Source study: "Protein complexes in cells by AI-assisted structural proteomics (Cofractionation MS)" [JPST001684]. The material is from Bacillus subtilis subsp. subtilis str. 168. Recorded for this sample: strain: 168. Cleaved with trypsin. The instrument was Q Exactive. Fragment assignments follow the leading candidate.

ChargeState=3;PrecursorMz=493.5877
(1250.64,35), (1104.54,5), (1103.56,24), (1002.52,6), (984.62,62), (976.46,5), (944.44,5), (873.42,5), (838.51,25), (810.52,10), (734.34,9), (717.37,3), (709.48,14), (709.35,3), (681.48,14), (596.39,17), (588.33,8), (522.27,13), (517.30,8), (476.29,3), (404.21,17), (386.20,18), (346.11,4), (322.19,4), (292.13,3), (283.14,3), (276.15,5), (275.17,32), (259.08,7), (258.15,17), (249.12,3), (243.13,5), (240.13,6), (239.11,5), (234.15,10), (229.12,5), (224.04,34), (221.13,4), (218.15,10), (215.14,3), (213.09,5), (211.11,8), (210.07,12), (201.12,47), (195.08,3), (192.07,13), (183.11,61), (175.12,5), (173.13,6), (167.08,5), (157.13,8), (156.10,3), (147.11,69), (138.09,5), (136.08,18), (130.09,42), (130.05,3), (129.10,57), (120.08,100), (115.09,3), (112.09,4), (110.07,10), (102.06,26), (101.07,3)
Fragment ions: y1 +K = 147.11, y2 +A = 218.15, y3 +G = 275.17, y3^2 = 138.09, y4 +E = 404.21, y5 +I = 517.30, y6 +A = 588.33, y7 +E = 717.37, y9 +RE = 1002.52, y10 +T = 1103.56, y11 +F = 1250.64, b2 +EV = 229.12, y1-H2O = 129.10, y1-NH3 = 130.09, y3-NH3 = 258.15, y4-H2O = 386.20, b2-H2O = 211.11, b7-H2O = 873.42, b8-H2O = 944.44, a1 = 102.06, a2 = 201.12, internal IE-CO = 215.14, internal FT-CO = 221.13, internal IE = 243.13, internal FT = 249.12, Imm-R-NH3 = 112.09, Imm-F = 120.08
Best match: EVFTREEAIEGAK [0.99]
Calculated mass: 1477.7413 Da
Precursor mass error: -0.0 ppm
Bonds covered: 10 of 12
Protein match: Uncharacterized protein YdcI (ydcI, O31489)
Residues: 153-165
Neutral mass: 1477.741 Da
Order not shown by the fragments: E1-V2, R5-E6